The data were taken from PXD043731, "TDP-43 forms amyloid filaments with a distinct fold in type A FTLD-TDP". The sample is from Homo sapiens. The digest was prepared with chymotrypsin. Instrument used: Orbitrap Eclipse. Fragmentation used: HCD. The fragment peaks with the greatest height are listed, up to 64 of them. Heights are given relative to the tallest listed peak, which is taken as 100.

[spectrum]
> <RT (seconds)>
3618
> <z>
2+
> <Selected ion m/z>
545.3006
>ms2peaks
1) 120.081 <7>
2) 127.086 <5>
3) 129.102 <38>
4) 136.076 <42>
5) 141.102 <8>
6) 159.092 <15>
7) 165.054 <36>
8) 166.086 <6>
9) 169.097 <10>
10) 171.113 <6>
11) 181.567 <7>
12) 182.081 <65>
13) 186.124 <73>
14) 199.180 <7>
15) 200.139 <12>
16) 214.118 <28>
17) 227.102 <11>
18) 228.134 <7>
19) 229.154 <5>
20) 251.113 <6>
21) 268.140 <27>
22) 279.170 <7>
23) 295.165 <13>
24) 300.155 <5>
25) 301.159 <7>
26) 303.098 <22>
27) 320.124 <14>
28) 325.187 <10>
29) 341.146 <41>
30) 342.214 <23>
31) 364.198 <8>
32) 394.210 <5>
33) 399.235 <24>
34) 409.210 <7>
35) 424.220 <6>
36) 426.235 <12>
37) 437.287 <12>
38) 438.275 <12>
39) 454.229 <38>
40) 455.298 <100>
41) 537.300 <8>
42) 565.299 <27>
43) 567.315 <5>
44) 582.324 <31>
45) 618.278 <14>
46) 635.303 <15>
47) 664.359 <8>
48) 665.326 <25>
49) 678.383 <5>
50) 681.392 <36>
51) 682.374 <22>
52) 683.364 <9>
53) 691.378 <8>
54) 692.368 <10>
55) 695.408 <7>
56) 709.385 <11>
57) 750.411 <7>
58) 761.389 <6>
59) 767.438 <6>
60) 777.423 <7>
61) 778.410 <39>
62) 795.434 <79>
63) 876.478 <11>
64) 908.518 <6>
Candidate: NVKIPENIY (prob. 99%)
Mods: none | Elemental formula: C50H80N12O15 | Theoretical neutral mass: 1088.5866 Da | Precursor error: +0.0 ppm | Explained intensity: 60% | Protein match: Leucine-rich PPR motif-containing protein, mitochondrial (LRPPRC, P42704) | Location: 615-623 | Observed mass: 1088.587 Da | Order not shown by the fragments: N1-V2, P5-E6
Ions assigned: 182.08 y(1) +Y, 295.17 y(2) +I, 409.21 y(3) +N, 635.30 y(5) +PE, 876.48 y(7) +KI, 214.12 b(2) +NV, 342.21 b(3) +K, 455.30 b(4) +I, 681.39 b(6) +PE, 795.43 b(7) +N, 908.52 b(8) +I, 618.28 y(5)-NH3, 325.19 b(3)-NH3, 437.29 b(4)-H2O, 438.28 b(4)-NH3, 777.42 b(7)-H2O, 778.41 b(7)-NH3, 186.12 a(2), 767.44 a(7), 200.14 internal NI-CO, 227.10 internal PE, 228.13 internal NI, 341.15 internal PEN, 454.23 internal IPEN, 136.08 imm Y